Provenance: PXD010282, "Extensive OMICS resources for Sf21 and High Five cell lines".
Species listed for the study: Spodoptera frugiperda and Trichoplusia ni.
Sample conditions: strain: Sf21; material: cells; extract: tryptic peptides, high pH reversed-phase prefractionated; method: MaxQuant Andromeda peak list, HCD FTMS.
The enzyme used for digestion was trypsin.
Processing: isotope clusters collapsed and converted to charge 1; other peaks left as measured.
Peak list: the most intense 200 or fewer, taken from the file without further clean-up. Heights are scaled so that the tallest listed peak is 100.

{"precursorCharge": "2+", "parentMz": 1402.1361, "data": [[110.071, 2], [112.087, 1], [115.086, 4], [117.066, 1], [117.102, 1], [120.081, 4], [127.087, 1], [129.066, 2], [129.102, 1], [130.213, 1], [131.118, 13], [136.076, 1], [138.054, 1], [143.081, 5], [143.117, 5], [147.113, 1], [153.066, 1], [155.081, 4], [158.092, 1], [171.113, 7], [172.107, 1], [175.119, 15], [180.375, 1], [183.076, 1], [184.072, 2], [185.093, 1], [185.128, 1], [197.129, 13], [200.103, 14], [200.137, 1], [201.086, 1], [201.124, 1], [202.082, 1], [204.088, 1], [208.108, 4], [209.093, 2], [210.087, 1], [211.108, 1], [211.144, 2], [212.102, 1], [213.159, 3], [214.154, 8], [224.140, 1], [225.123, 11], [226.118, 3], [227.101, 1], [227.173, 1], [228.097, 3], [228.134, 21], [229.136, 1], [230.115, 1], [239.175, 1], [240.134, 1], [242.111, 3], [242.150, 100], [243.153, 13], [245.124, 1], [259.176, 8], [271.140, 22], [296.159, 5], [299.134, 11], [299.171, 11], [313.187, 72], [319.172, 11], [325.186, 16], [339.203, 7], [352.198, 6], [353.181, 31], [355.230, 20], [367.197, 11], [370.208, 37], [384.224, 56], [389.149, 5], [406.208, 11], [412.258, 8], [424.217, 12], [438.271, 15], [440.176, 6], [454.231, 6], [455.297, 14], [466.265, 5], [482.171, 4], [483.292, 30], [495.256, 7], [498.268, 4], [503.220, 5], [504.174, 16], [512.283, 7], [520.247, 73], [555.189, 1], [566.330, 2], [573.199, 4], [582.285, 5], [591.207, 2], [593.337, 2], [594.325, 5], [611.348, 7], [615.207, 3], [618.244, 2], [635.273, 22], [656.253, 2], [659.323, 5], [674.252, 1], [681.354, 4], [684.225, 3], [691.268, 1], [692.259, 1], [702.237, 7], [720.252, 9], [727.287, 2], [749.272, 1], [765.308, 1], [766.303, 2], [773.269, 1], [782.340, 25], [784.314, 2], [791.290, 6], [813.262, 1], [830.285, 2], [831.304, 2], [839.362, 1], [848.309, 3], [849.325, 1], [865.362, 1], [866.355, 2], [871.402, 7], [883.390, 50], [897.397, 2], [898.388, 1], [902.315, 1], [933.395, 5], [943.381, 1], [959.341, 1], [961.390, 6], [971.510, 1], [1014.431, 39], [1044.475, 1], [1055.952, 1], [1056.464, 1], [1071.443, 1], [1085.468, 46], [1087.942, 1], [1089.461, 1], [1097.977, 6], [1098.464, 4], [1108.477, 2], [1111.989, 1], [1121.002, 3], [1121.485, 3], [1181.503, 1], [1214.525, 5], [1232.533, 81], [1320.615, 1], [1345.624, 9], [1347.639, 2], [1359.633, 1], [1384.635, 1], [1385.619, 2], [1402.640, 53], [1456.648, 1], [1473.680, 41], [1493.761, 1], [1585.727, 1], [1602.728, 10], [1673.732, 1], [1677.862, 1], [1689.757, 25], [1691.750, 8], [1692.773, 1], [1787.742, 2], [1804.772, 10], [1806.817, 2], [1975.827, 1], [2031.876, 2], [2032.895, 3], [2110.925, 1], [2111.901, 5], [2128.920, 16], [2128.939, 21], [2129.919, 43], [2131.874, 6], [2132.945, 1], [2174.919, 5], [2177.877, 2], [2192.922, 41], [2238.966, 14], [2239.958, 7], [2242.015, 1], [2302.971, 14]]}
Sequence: LQAAVQPGSM[+15.9949]DSEAGIFAMTFDNSGSR (confidence 0.99)
Mods: oxidation on M10 | Molecular formula: C117H183N33O43S2 | Mass error: -0.4 ppm | Matched intensity: 68% | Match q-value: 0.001 | Protein's organism: Spodoptera frugiperda | Observed mass: 2802.258 Da | Order not fixed by the main ion series: L1-Q2, P7-M10, A14-G15, G25-S26
Annotated peaks: 175.119: y1 | 319.172: y3 | 406.208: y4 | 520.247: y5 | 635.273: y6 | 782.340: y7 | 883.390: y8 | 1014.431: y9 | 1085.468: y10 | 1232.533: y11 | 1345.624: y12 | 1473.680: y14 | 1602.728: y15 | 1689.757: y16 | 1804.772: y17 | 2192.922: y21 | 242.150: b2 | 313.187: b3 | 384.224: b4 | 483.292: b5 | 611.348: b6 | 158.092: y1-17 | 245.124: y2-17 | 503.220: y5-17 | 618.244: y6-17 | 866.355: y8-17 | 1214.525: y11-18 | 1384.635: y13-18 | 1385.619: y13-17 | 1456.648: y14-17 | 1787.742: y17-17 | 2031.876: y20-64 | 2128.920: y21-64 | 2174.919: y21-18 | 2302.971: y22-18 | 224.140: b2-18 | 225.123: b2-17 | 296.159: b3-17 | 367.197: b4-17 | 466.265: b5-17 | 593.337: b6-18 | 594.325: b6-17 | 214.154: a2 | 455.297: a5 | 115.086: int(AA-28) | 127.087: int(PG-28) | 129.066: int(AG) | 143.081: int(AA) | 143.117: int(AV-28) | 155.081: int(PG) | 171.113: int(AV) | 172.107: int(QA-28) | 183.076: int(EA-18) | 184.072: int(NS-18) | 200.103: int(QA) | 201.086: int(EA) | 202.082: int(NS) | 226.118: int(QP) | 228.134: int(VQ) | 271.140: int(QAA) | 299.171: int(AVQ) | 325.186: int(VQP) | 370.208: int(QAAV) | 389.149: int(PGSM[+15.9949]) | 504.174: int(PGSM[+15.9949]D) | 591.207: int(PGSM[+15.9949]DS) | 112.087: imm(R-17) | 120.081: imm(F) | 229.136: int(VQ) isotope | 243.153: b2 isotope | 2032.895: y20-64 isotope